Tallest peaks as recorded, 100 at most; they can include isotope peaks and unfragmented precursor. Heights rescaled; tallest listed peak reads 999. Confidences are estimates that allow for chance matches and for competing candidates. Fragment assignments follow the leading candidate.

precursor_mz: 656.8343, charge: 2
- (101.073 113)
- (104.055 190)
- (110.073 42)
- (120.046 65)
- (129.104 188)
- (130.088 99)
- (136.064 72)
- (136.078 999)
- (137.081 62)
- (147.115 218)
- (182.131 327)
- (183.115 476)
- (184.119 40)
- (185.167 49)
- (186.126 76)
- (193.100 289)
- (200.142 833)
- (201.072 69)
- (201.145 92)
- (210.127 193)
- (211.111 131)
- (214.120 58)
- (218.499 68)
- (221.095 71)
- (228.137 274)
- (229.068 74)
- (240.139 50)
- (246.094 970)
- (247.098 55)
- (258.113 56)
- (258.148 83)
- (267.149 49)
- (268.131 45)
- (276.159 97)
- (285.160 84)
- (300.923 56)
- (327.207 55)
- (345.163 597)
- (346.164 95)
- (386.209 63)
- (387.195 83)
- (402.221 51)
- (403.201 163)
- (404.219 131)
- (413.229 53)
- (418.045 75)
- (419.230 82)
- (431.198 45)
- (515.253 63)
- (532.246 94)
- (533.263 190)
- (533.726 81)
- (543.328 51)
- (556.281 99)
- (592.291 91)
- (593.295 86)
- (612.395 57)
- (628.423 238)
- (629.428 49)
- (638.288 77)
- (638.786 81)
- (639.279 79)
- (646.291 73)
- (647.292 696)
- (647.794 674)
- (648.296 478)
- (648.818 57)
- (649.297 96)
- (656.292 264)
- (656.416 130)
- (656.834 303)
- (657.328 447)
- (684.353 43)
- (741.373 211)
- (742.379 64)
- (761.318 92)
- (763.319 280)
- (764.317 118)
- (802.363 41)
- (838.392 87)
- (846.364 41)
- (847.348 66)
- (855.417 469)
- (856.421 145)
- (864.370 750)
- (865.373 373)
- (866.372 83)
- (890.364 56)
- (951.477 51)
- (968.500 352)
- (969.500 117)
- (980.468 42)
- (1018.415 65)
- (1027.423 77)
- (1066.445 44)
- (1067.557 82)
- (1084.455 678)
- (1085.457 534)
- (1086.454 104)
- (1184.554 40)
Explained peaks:
m/z 147.115: y1+
m/z 419.230: y4+
m/z 684.353: y7+
m/z 741.373: y8+
m/z 855.417: y9+
m/z 968.500: y10+
m/z 246.094: b2+
m/z 345.163: b3+
m/z 129.104: y1-H2O+
m/z 130.088: y1-NH3+
m/z 838.392: y9-NH3+
m/z 951.477: y10-NH3+
m/z 229.068: b2-NH3+
m/z 656.834: precursor++
m/z 285.160: int. ING
m/z 327.207: int. NVI
m/z 104.055: imm. M
m/z 110.073: imm. H
m/z 247.098: b2+ isotope
m/z 346.164: b3+ isotope
m/z 742.379: y8+ isotope
m/z 856.421: y9+ isotope
m/z 969.500: y10+ isotope
Likeliest peptide: MNVINGGAHSANK
Est. probability: 0.99
Modifications: none | Theoretical neutral mass: 1311.6354 Da | Explained intensity: 26% | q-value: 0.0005 | Observed mass: 1311.654 Da

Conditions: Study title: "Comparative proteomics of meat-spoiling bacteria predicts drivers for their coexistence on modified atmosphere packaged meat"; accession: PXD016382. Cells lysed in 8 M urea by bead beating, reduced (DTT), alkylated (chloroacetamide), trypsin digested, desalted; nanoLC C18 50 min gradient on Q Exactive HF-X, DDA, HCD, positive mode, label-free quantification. The sample: material: bacterial cells; medium: meat simulation medium; time: exponential growth phase. Proteins were subjected to digestion with trypsin. Spectra were acquired by HCD fragmentation; the instrument was Q Exactive HF-X.